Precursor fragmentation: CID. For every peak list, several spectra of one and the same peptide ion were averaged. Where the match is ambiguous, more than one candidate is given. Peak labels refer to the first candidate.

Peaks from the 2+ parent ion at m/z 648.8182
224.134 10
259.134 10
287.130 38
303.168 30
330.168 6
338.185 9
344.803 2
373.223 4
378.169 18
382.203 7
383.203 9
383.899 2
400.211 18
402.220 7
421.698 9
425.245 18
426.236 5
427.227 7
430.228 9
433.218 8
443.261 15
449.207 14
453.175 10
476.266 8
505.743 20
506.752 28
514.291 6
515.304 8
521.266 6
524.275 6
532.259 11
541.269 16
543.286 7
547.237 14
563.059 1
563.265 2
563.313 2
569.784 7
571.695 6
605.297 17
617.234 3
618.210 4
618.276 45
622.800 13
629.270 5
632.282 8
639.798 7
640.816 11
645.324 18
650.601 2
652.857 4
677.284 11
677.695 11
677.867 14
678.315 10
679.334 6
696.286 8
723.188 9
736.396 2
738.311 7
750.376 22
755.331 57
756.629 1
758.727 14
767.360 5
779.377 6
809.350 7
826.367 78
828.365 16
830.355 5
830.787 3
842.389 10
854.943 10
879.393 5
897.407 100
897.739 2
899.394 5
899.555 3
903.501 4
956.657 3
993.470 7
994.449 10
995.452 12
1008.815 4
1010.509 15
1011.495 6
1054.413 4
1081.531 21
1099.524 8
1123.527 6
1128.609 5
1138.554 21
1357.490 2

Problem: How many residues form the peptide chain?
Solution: Residues: 13.

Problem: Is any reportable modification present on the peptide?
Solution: No, none.

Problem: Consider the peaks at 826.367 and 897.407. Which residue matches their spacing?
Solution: gap=71.040; residue=alanine (A); residue mass=71.037

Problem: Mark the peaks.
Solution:
mz,ion
897.407,y(8)+
826.367,y(7)+
755.331,y(6)+
618.276,y(5)+
287.130,b(4)+
303.168,y(2)+
750.376,b(9)+
1081.531,y(10)+
1138.554,y(11)+
505.743,y(9)++
378.169,y(6)++
400.211,b(5)+
605.297,y(12)++
541.269,y(10)++
1010.509,y(9)+
449.207,y(8)++
547.237,y(4)+
995.452,b(11)+ 13C
532.259,y(10)-H2O++
259.134,a(4)+
994.449,b(11)+
433.218,b(10)++
738.311,y(6)-NH3+
993.470,y(9)-NH3+
809.350,y(7)-NH3+
569.784,y(11)++
382.203,b(5)-H2O+
639.798,parent-H2O++
524.275,b(7)-H2O+
1011.495,y(9)+ 13C
679.334,b(8)+
879.393,y(8)-H2O+

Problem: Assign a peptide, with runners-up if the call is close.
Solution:
1. SAGALAAHADEQR (high, 99%)

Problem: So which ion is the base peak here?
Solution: Identity of m/z 897.407: y(8)+ - the last 8 residues (AAHADEQR), charge 1+.

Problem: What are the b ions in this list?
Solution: b4, b5, b8, b9, b10 and b11.

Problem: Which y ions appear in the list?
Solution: y2, y4, y5, y6, y7, y8, y9, y10, y11 and y12.

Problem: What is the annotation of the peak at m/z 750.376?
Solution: The annotation at m/z 750.376 is b(9)+, which stands for the first 9 residues (SAGALAAHA), charge 1+.